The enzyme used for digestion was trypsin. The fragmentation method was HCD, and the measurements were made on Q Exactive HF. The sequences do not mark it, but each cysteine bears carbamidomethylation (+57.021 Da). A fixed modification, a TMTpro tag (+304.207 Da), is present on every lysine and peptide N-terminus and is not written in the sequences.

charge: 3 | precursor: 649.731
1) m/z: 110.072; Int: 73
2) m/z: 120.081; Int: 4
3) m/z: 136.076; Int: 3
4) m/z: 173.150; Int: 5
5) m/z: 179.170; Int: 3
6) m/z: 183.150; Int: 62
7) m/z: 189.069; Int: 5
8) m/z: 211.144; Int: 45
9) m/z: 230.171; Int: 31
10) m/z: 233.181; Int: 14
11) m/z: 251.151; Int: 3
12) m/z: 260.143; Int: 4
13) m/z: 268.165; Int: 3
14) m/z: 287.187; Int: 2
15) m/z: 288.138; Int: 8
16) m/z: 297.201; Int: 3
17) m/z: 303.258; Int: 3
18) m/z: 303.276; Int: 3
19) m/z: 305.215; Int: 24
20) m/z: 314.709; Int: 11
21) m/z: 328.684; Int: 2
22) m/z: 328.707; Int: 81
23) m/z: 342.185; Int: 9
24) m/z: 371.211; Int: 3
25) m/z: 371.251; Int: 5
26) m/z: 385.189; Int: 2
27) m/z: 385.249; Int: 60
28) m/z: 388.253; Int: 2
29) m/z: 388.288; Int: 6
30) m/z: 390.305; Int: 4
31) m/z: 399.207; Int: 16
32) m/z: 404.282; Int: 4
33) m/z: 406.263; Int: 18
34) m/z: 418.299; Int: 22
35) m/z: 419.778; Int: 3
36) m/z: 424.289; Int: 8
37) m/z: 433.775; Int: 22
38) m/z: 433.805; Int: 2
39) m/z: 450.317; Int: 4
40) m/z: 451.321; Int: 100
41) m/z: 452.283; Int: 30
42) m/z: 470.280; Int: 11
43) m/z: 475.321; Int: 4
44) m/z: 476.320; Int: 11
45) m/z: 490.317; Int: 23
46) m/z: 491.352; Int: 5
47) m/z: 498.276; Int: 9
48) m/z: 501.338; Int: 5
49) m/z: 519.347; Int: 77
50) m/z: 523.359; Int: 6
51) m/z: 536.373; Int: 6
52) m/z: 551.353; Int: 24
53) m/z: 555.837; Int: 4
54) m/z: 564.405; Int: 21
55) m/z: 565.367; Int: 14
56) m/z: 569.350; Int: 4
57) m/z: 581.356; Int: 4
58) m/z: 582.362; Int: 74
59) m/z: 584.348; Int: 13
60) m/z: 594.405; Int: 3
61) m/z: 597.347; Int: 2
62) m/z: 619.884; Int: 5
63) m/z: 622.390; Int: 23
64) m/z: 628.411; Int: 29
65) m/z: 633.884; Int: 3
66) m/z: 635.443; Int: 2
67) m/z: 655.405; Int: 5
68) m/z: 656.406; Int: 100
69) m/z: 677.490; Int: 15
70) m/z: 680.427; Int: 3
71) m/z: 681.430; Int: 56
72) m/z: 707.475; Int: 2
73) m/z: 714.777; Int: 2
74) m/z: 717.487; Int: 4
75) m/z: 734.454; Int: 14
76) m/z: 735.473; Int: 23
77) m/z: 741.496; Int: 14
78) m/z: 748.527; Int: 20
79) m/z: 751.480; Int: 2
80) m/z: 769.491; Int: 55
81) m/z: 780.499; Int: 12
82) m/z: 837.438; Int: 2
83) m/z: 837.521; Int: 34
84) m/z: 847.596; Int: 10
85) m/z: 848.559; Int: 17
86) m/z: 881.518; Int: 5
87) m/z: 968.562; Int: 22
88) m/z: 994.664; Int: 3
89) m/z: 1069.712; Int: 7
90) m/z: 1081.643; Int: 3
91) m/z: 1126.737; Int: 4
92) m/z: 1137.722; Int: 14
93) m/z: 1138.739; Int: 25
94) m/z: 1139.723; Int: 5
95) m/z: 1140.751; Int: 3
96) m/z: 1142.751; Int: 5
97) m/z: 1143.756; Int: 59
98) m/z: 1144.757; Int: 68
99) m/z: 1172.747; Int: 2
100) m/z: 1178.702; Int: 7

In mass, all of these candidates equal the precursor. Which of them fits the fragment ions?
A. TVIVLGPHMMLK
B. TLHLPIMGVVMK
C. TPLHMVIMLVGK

B, TLHLPIMGVVMK.

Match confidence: almost certain
Interpreted peaks: {"451.321": "y1", "582.362": "y2", "681.430": "y3", "780.499": "y4", "837.521": "y5", "968.562": "y6", "1081.643": "y7", "1178.702": "y8", "406.263": "b1", "519.347": "b2", "656.406": "b3", "328.707": "b3++", "769.491": "b4", "385.249": "b4++", "433.775": "b5++", "490.317": "b6++", "555.837": "b7++", "584.348": "b8++", "633.884": "b9++", "501.338": "b2-H2O", "751.480": "b4-H2O", "491.352": "a2", "628.411": "a3", "741.496": "a4", "183.150": "LP-CO internal", "189.069": "MG internal", "211.144": "LP internal", "251.151": "LH internal", "288.138": "MGV internal", "342.185": "PIM internal", "399.207": "PIMG internal", "498.276": "PIMGV internal", "597.347": "PIMGVV internal", "110.072": "imm H", "305.215": "whole tag"}